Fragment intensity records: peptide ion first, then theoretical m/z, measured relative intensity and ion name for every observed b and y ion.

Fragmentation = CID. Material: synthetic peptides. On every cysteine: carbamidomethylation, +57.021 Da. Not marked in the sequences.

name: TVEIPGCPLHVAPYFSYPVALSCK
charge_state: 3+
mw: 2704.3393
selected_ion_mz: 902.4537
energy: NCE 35
mass: [330.166,443.250,637.832,716.352,774.418,841.424,884.940,937.481,966.472,967.492,975.003,1024.513,1083.529,1100.051,1132.056,1171.582,1188.598,1253.119,1274.656,1431.698]
RelativeIntensity: [5,5,3,9,9,4,3,2,6,1,3,3,3,2,100,2,8,17,4,4]
annotation: ["b3","b4","b12++","y12++","y7","b15++","b16++","y8","b17++","b9","y17++","y9","y19++","b20++","y20++","y10","y21++","y22++","b12","y12"]

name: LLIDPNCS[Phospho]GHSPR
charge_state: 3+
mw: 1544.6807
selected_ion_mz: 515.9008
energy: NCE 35
mass: [227.175,340.259,440.660,455.286,496.263,497.682,546.208,594.249,603.721,660.264,716.806]
RelativeIntensity: [12,2,6,5,3,14,28,2,26,100,3]
annotation: ["b2","b3","y7++","b4","y4","y8++","y9++","b10++","y10++","y11++","y12++"]

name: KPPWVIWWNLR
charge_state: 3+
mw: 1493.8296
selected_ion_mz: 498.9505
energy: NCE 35
mass: [175.119,226.155,288.203,294.666,304.681,361.223,387.706,402.246,444.248,454.263,493.782,509.287,547.303,586.822,588.325,604.324,608.355,635.348,660.866,683.875,721.440,774.405,887.489,907.519]
RelativeIntensity: [4,3,7,17,5,44,90,48,25,100,3,5,32,2,99,6,70,4,3,5,77,89,5,10]
annotation: ["y1","b2","y2","y4++","b5++","b6++","y5++","y3","y6++","b7++","y7++","b4","b8++","y8++","y4","b9++","b5","y9++","b10++","y10++","b6","y5","y6","b7"]

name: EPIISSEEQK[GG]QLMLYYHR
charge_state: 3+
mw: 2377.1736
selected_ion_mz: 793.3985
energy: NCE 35
mass: [312.178,376.198,441.718,475.241,498.260,562.289,628.312,638.305,683.358,747.388,748.883,751.389,811.909,876.430,882.429,919.946,963.462,995.513,1020.004,1076.546,1123.572,1365.710]
RelativeIntensity: [1,1,2,5,1,1,1,8,6,3,1,7,3,5,7,18,100,3,6,3,2,1]
annotation: ["y2","y5++","y6++","y3","y7++","y8++","b10++","y4","y9++","y10++","b12++","y5","y11++","y12++","y6","y13++","y14++","y7","y15++","y16++","y8","y9"]

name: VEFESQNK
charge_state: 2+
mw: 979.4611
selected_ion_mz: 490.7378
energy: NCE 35
mass: [229.118,261.156,376.187,376.682,389.214,441.204,476.246,505.229,605.289,720.320,752.357,834.363,881.400]
RelativeIntensity: [42,2,6,10,2,2,14,4,12,2,100,1,4]
annotation: ["b2","y2","b3","y6++","y3","y7++","y4","b4","y5","b6","y6","b7","y7"]

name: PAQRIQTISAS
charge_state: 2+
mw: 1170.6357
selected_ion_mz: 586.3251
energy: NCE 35
mass: [177.087,264.119,297.156,347.703,377.203,398.227,438.251,453.257,454.769,478.251,498.285,502.280,533.804,566.341,606.309,694.399,719.393,795.447,875.495,908.531,995.563,1003.553,1066.600,1074.590]
RelativeIntensity: [1,12,6,13,6,29,2,9,46,22,69,10,55,18,6,62,2,29,4,100,13,8,1,2]
annotation: ["y2","y3","b3","b6++","y4","b7++","y8++","b4","b8++","y5","b9++","y9++","b10++","b5","y6","b6","y7","b7","y8","b8","b9","y9","b10","y10"]

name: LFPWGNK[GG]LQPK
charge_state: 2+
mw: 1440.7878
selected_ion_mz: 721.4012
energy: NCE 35
mass: [244.166,591.325,664.859,898.510,1070.578,1181.643,1198.637]
RelativeIntensity: [2,100,4,3,1,4,4]
annotation: ["y2","y9++","y10++","y7","b8","y9","b9"]

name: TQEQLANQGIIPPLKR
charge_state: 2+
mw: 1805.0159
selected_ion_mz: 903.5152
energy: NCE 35
mass: [513.351,600.299,610.404,660.411,671.336,723.488,724.441,785.379,788.962,836.572,893.593,913.437,970.459,1021.652,1083.543,1135.695,1196.627,1206.732,1319.816,1447.874]
RelativeIntensity: [4,2,100,1,2,16,6,1,6,4,15,2,2,6,6,12,17,12,4,1]
annotation: ["y4","b5","y5","y12++","b6","y6","y13++","b7","y14++","y7","y8","b8","b9","y9","b10","y10","b11","y11","y12","y13"]

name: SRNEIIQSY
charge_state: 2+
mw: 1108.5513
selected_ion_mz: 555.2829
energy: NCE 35
mass: [182.081,244.140,269.113,357.201,397.172,421.230,464.746,487.226,510.256,600.310,623.340,713.394,841.453,866.425,928.485]
RelativeIntensity: [16,2,61,2,40,6,54,5,30,52,3,85,100,3,20]
annotation: ["y1","b2","y2","b6++","y3","b7++","b8++","b4","y4","b5","y5","b6","b7","y7","b8"]

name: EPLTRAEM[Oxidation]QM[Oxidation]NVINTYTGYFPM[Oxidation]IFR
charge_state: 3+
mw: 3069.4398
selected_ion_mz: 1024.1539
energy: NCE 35
mass: [299.171,322.187,340.187,413.718,435.271,441.234,472.729,495.249,523.760,536.758,574.284,582.307,597.336,610.276,655.816,667.297,668.373,679.360,706.339,716.832,763.361,773.374,797.415,826.428,830.395,869.437,880.919,926.459,944.451,962.451,989.491,999.976,1012.974,1041.485,1046.513,1064.005,1072.509,1123.017,1137.523,1147.560,1196.551,1202.045,1219.545,1237.563,1245.077,1310.624,1315.614,1318.595,1333.588,1375.137,1411.672,1422.680,1432.656,1448.671,1471.206,1525.714,1545.740,1638.798,1659.783,1760.831]
RelativeIntensity: [1,6,3,4,4,3,2,2,4,5,3,8,4,5,5,11,12,81,5,45,8,37,11,59,16,6,23,10,32,54,53,16,49,7,63,5,6,14,5,100,57,7,9,7,6,41,12,7,4,12,18,3,14,15,1,25,9,13,2,2]
annotation: ["b5++","y2","b3","y6++","y3","b4","b8++","y7++","y8++","b9++","y9++","y4","b5","b10++","y10++","b11++","b6","y5","y11++","b12++","y12++","b13++","b7","y6","b14++","y14++","b15++","y15++","b8","b16++","y7","y16++","b17++","b18++","y8","y17++","b9","b19++","y18++","y9","b20++","y19++","b10","y20++","b21++","y10","y21++","b22++","b11","b23++","y11","y23++","b12","b24++","y24++","y12","b13","y13","b14","b15"]

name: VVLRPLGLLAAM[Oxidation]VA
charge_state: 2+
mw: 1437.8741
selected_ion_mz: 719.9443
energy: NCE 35
mass: [336.159,407.196,468.329,478.233,516.850,552.369,564.334,591.317,620.876,625.886,670.410,675.421,678.466,704.401,761.423,848.572,961.656,971.559,1032.693,1103.730,1127.661,1250.765]
RelativeIntensity: [3,3,5,3,3,11,3,5,6,48,100,63,6,5,3,6,13,5,9,10,1,5]
annotation: ["y3","y4","b4","y5","b10++","b11++","y11++","y6","y12++","b12++","y13++","b13++","b6","y7","y8","b8","b9","y10","b10","b11","y11","b12"]

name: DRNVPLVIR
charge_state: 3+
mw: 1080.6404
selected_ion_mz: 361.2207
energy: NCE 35
mass: [175.119,194.139,243.127,288.203,291.653,299.208,348.195,386.178,387.271,397.730,454.272,485.247,500.355,597.408,695.383,696.477]
RelativeIntensity: [3,4,5,16,50,100,26,10,47,26,3,63,19,25,6,2]
annotation: ["y1","y3++","b4++","y2","b5++","y5++","b6++","b3","y3","b7++","b8++","b4","y4","y5","b6","y6"]